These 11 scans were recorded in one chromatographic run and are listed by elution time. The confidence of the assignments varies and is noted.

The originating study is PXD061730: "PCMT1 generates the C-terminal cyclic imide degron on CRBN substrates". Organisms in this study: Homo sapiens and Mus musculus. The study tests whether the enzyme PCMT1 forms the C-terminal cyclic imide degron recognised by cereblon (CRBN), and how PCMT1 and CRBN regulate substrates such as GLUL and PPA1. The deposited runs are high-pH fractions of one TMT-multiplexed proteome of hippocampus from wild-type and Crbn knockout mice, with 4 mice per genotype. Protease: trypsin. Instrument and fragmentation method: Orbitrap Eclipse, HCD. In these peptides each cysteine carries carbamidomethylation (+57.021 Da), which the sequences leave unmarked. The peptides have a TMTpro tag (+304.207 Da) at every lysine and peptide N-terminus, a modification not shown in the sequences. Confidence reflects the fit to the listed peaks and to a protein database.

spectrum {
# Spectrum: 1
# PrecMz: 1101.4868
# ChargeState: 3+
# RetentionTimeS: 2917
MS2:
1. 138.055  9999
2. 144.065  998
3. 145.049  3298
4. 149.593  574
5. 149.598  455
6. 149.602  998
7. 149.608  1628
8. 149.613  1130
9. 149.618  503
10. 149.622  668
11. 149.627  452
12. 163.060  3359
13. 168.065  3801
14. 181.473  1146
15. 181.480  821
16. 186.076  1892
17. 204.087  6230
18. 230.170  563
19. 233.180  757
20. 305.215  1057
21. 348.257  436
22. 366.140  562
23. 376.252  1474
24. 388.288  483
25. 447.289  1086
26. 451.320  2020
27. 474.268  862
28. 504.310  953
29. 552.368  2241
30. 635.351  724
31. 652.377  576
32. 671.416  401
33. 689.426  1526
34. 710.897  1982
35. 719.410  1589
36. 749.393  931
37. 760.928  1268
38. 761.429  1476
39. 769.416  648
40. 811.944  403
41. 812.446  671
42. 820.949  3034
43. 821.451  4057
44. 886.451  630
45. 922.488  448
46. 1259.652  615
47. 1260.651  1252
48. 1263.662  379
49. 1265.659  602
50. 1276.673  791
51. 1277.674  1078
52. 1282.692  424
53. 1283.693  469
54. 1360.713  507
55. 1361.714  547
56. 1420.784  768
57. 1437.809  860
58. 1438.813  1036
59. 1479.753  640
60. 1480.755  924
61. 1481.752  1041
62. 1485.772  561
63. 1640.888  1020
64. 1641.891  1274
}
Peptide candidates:
#1 AAGMN(HexNAc2Hex9)HTK [0.90]
Elemental formula: C119[13C]14H222N16[15N]4O72S
Measured neutral mass: 3301.439 Da
Interpreted peaks:
138.055: oxonium HexNAc fragment
204.087: oxonium HexNAc
821.451: Y1^2 iso1
168.065: oxonium HexNAc-2H2O
820.949: Y1^2
552.368: y2
451.320: y1
186.076: oxonium HexNAc-H2O
719.410: Y0^2
689.426: y3
376.252: b1
1641.891: Y1 iso1
447.289: b2
305.215: whole tag
1438.813: Y0 iso1
1640.888: Y1
144.065: oxonium HexNAc fragment
504.310: b3
749.393: b5
1437.809: Y0
635.351: b4
886.451: b6
366.140: oxonium HexHexNAc
922.488: Y2^2
348.257: a1
671.416: y3-H2O

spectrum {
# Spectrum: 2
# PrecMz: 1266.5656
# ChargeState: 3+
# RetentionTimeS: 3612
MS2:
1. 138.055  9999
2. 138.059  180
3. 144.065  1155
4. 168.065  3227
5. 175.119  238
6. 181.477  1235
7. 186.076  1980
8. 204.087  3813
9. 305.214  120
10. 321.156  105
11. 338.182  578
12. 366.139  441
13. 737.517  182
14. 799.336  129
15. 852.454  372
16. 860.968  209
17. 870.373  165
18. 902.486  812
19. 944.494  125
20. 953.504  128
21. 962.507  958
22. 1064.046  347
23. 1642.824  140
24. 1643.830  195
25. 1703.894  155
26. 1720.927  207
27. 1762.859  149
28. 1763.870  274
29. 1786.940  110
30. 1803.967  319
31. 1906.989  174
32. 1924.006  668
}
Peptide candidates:
#1 KNASNMEYR, glycosylated (about 2077 Da of glycan, composition uncertain) [0.90]
Measured neutral mass: 3796.675 Da
Interpreted peaks:
138.055: oxonium HexNAc fragment
204.087: oxonium HexNAc
168.065: oxonium HexNAc-2H2O
186.076: oxonium HexNAc-H2O
144.065: oxonium HexNAc fragment
962.507: Y1^2
1924.006: Y1
338.182: y2
366.139: oxonium HexHexNAc
1064.046: Y2^2
175.119: y1
860.968: Y0^2
1720.927: Y0
737.517: b1
870.373: y7
799.336: y6
305.214: whole tag
321.156: y2-NH3

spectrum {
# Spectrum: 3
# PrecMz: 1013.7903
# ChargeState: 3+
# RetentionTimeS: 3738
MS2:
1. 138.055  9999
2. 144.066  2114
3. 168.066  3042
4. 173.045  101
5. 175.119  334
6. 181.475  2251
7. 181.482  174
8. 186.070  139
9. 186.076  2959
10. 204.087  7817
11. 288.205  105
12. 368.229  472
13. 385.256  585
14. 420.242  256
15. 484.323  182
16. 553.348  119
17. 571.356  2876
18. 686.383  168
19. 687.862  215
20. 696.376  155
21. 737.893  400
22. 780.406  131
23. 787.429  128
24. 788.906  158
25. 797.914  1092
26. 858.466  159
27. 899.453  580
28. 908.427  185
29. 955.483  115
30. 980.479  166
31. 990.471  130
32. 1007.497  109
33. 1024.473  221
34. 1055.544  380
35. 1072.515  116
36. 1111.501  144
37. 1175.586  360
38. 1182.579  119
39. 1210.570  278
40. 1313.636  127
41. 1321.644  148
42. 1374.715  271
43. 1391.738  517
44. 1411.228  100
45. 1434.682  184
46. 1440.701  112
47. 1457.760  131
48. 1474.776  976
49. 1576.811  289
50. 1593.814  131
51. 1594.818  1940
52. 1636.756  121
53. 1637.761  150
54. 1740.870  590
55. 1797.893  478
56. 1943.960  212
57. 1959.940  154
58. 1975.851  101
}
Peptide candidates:
#1 DN(HexNAc5Hex3Fuc1)ATDSVPLR [0.90]
Elemental formula: C116[13C]7H204N20[15N]2O65
Measured neutral mass: 3038.349 Da
Interpreted peaks:
138.055: oxonium HexNAc fragment
204.087: oxonium HexNAc
168.066: oxonium HexNAc-2H2O
186.076: oxonium HexNAc-H2O
571.356: y5
144.066: oxonium HexNAc fragment
1594.818: Y1
797.914: Y1^2
1740.870: Y1+Fuc
385.256: y3
899.453: Y2^2
1391.738: Y0
1797.893: Y2
368.229: y3-NH3
175.119: y1
420.242: b1
1943.960: Y2+Fuc
908.427: b6
484.323: y4
686.383: y6
980.479: Y3^2
858.466: y8
696.376: Y0^2
1959.940: Y3
990.471: b7-NH3
787.429: y7
553.348: y5-H2O
955.483: y9-NH3
1007.497: b7
288.205: y2

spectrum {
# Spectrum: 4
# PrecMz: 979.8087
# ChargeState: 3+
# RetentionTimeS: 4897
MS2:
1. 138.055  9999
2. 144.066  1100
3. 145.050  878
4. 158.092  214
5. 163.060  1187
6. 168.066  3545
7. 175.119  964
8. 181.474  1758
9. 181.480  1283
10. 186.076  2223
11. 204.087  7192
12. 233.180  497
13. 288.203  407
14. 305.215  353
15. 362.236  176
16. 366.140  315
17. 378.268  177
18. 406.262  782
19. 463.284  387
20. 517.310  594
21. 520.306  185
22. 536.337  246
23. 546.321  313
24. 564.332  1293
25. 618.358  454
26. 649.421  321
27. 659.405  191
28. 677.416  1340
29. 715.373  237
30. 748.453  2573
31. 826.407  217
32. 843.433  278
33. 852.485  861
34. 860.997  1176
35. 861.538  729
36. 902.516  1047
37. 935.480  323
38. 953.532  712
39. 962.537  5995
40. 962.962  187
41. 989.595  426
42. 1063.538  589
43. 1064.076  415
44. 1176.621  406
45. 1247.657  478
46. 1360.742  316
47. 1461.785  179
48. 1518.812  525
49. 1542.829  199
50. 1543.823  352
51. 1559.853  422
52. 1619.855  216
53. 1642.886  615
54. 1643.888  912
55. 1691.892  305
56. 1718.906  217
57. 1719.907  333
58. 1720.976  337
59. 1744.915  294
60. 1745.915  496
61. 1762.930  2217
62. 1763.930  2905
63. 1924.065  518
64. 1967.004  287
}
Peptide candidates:
#1 TGTIAIQN(HexNAc2Hex5)TTQLR [0.90]
Elemental formula: C113[13C]7H206N22[15N]2O59
Measured neutral mass: 2936.404 Da
Interpreted peaks:
138.055: oxonium HexNAc fragment
204.087: oxonium HexNAc
962.537: Y1^2
168.066: oxonium HexNAc-2H2O
748.453: b5
186.076: oxonium HexNAc-H2O
677.416: b4
564.332: b3
860.997: Y0^2
144.066: oxonium HexNAc fragment
175.119: y1
406.262: b1
861.538: b6
517.310: y4
1924.065: Y1
618.358: y5
989.595: b7
1064.076: Y2^2
288.203: y2
463.284: b2
305.215: whole tag
1720.976: Y0
649.421: a4
366.140: oxonium HexHexNAc
546.321: b3-H2O
843.433: y7-NH3
536.337: a3
715.373: y6-NH3
158.092: y1-NH3
659.405: b4-H2O
378.268: a1

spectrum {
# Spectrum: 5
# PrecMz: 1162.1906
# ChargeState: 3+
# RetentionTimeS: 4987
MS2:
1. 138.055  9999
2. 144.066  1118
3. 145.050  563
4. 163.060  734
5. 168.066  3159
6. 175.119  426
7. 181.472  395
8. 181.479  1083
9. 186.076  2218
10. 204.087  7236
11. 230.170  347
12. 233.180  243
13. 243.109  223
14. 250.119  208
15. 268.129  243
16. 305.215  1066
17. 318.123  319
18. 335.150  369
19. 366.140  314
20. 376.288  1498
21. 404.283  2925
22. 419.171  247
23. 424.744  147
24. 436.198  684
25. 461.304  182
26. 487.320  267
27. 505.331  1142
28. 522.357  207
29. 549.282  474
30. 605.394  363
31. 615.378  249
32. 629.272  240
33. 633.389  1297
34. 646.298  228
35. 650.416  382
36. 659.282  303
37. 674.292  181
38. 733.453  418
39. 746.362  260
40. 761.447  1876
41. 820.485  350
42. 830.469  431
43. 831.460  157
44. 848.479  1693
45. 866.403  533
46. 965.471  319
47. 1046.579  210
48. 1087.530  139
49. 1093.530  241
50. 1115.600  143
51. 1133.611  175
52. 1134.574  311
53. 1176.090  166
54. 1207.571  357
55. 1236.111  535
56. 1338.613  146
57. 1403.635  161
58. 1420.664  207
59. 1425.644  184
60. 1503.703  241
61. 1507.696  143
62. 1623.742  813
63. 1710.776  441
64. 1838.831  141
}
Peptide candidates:
#1 VTQQSPTSMNQVN(HexNAc2Hex5)LTCR [0.90]
Elemental formula: C132[13C]7H235N29[15N]2O67S2
Measured neutral mass: 3483.550 Da
Interpreted peaks:
138.055: oxonium HexNAc fragment
204.087: oxonium HexNAc
168.066: oxonium HexNAc-2H2O
404.283: b1
186.076: oxonium HexNAc-H2O
761.447: b4
848.479: b5
376.288: a1
633.389: b3
505.331: b2
144.066: oxonium HexNAc fragment
305.215: whole tag
436.198: y3
1236.111: Y1^2
549.282: y4
830.469: b5-H2O
175.119: y1
733.453: a4
335.150: y2
605.394: a3
820.485: a5
318.123: y2-NH3
366.140: oxonium HexHexNAc
1134.574: Y0^2
659.282: internal-PTSMNQ
487.320: b2-H2O
615.378: b3-H2O
419.171: y3-NH3
646.298: y5-NH3
243.109: internal-NQ
1046.579: b7
1420.664: y12
1133.611: b8
1403.635: y12-NH3
831.460: b5-NH3
1115.600: b8-H2O
1507.696: y13

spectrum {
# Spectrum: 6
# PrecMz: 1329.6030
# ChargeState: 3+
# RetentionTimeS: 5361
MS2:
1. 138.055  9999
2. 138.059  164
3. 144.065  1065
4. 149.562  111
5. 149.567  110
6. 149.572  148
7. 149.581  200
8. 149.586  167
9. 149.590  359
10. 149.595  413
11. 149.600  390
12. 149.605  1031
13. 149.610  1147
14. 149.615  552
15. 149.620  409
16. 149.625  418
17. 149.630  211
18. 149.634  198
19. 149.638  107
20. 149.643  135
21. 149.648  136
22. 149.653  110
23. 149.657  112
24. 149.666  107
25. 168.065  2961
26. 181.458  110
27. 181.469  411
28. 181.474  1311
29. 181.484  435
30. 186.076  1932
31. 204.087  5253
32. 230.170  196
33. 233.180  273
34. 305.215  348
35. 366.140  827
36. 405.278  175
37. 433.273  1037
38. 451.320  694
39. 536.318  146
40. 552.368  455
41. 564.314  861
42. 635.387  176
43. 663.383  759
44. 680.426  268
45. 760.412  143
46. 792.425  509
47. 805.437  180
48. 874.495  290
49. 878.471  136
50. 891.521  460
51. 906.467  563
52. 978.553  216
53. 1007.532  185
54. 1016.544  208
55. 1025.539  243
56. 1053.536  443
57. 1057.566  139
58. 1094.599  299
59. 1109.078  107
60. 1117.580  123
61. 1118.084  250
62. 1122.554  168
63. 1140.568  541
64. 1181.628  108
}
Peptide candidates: no peptide assigned
Measured neutral mass: 3985.787 Da

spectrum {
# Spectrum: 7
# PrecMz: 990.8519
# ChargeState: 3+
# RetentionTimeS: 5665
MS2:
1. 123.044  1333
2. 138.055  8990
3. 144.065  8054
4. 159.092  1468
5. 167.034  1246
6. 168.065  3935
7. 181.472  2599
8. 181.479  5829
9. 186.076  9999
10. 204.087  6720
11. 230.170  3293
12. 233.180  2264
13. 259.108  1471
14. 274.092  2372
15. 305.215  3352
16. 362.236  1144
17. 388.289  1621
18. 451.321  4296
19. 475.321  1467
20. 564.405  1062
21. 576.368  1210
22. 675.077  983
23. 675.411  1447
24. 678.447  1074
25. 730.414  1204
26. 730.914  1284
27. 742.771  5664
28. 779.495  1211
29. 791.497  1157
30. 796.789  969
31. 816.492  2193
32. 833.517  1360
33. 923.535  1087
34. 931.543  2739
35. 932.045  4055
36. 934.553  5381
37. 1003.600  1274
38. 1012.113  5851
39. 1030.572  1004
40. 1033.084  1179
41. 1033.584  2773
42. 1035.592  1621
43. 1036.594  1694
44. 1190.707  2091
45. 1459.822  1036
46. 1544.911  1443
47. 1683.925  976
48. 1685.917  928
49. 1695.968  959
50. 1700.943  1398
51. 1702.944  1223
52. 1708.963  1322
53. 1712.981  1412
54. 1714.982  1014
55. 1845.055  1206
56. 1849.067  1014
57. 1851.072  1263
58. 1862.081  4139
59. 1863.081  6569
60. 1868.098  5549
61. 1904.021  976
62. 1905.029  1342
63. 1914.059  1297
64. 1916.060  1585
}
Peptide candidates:
#1 GLTTRPGSGLTNIK with O-linked sugar of composition HexNAc1Hex1NeuAc2 (+947.323 Da) (unlocalised) [0.90]
Measured neutral mass: 2969.534 Da
Interpreted peaks:
186.076: oxonium HexNAc-H2O
138.055: oxonium HexNAc fragment
144.065: oxonium HexNAc fragment
204.087: oxonium HexNAc
1012.113: Y0^2
742.771: Y1^3
451.321: y1
168.065: oxonium HexNAc-2H2O
305.215: whole tag
274.092: oxonium NeuAc-H2O
816.492: b5-NH3
1190.707: y9
475.321: b2
675.411: Y0^3 iso1
833.517: b5
730.914: b12^2 iso1
779.495: y4
576.368: b3
730.414: b12^2
362.236: b1
678.447: y3
564.405: y2
1459.822: b12
675.077: Y0^3

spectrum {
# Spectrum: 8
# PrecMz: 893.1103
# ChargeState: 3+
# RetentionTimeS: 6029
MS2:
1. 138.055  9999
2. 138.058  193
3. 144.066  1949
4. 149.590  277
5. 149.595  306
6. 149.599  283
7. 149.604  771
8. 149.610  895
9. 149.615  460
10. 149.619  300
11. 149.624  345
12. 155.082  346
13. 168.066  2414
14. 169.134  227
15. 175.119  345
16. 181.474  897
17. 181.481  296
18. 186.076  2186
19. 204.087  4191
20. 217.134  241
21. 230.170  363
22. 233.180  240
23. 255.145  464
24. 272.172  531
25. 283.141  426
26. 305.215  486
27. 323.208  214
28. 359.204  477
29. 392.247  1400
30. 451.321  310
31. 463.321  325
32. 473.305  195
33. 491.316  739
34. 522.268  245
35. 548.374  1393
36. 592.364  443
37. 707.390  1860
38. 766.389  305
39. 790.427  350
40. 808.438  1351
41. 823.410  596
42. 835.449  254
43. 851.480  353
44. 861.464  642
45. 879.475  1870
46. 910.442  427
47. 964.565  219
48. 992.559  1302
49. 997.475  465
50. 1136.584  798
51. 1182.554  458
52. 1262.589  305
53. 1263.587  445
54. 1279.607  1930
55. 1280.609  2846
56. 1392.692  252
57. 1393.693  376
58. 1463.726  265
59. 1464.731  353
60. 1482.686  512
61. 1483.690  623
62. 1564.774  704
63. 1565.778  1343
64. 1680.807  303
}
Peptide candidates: no confident match
Measured neutral mass: 2676.309 Da

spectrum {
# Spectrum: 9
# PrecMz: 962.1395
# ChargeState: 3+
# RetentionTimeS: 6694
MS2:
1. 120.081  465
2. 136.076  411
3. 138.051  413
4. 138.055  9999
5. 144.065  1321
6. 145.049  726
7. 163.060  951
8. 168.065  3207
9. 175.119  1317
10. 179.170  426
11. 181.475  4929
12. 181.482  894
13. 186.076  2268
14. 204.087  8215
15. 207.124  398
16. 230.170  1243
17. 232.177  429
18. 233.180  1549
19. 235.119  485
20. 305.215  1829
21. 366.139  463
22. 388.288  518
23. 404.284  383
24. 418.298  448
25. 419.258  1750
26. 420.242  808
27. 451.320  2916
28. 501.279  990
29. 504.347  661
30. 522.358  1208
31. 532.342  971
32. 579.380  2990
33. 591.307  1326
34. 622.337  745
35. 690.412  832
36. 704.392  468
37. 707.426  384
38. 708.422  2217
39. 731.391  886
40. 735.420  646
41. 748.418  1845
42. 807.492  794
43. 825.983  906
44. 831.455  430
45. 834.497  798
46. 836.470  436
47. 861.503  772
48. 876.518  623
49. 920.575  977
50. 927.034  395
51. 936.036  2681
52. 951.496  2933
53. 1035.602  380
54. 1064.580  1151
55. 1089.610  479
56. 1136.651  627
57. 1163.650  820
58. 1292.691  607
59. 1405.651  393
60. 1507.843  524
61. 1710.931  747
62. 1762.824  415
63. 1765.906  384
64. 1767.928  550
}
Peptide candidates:
#1 N(HexNAc2Hex5)ITDLVEGAK [0.90]
Elemental formula: C107[13C]14H204N16[15N]4O58
Measured neutral mass: 2883.397 Da
Interpreted peaks:
138.055: oxonium HexNAc fragment
204.087: oxonium HexNAc
168.065: oxonium HexNAc-2H2O
579.380: y3
451.320: y1
936.036: Y1^2
186.076: oxonium HexNAc-H2O
708.422: y4
748.418: b4
305.215: whole tag
419.258: b1
144.065: oxonium HexNAc fragment
522.358: y2
920.575: y6
532.342: b2
731.391: b4-NH3
690.412: y4-H2O
834.497: Y0^2
807.492: y5
861.503: b5
504.347: a2
1136.651: y8
1089.610: b7
366.139: oxonium HexHexNAc
1035.602: y7

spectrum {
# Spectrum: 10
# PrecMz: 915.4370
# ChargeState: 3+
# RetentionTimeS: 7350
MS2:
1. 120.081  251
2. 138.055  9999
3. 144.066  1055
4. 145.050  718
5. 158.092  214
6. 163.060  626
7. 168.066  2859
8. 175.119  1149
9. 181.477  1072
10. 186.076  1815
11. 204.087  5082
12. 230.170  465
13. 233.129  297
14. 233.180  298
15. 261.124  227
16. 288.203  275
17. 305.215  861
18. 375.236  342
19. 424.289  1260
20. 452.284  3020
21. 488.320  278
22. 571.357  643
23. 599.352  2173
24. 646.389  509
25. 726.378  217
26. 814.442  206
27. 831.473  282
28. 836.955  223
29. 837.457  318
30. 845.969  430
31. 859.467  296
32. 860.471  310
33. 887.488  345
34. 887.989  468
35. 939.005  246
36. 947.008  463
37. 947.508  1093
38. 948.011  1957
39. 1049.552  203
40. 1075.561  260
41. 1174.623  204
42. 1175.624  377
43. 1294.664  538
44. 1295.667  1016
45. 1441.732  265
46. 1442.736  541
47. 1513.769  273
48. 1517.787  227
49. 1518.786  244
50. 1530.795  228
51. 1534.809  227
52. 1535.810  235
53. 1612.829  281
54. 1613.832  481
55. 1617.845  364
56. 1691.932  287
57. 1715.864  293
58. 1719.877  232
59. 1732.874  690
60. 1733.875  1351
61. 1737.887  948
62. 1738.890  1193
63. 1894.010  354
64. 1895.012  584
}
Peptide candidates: not identified
Measured neutral mass: 2743.289 Da

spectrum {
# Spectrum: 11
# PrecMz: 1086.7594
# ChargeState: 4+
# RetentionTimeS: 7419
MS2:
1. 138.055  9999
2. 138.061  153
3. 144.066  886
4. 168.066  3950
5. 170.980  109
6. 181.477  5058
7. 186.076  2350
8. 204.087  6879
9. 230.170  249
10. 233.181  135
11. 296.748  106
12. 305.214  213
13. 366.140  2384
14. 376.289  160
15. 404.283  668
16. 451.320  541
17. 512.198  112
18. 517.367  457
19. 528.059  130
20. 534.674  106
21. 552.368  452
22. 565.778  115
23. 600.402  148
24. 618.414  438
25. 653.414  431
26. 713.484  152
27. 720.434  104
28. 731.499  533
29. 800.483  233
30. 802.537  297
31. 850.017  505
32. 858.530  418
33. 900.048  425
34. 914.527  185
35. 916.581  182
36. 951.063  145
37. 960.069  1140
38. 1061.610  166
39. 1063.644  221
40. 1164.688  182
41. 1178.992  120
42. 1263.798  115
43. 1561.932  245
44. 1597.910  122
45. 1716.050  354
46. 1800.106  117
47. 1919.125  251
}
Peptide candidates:
#1 VLTLANFTTK plus an N-glycan near 2628 Da; its composition is open [0.90]
Measured neutral mass: 4343.008 Da
Interpreted peaks:
138.055: oxonium HexNAc fragment
204.087: oxonium HexNAc
168.066: oxonium HexNAc-2H2O
366.140: oxonium HexHexNAc
186.076: oxonium HexNAc-H2O
960.069: Y1^2
144.066: oxonium HexNAc fragment
404.283: b1
451.320: y1
731.499: b4
517.367: b2
552.368: y2
618.414: b3
653.414: y3
858.530: Y0^2
1716.050: Y0
802.537: b5
1919.125: Y1
800.483: y4
1063.644: b7
305.214: whole tag
914.527: y5
916.581: b6
1164.688: b8
1061.610: Y2^2
376.289: a1
713.484: b4-H2O
600.402: b3-H2O
512.198: oxonium HexHexNAcFuc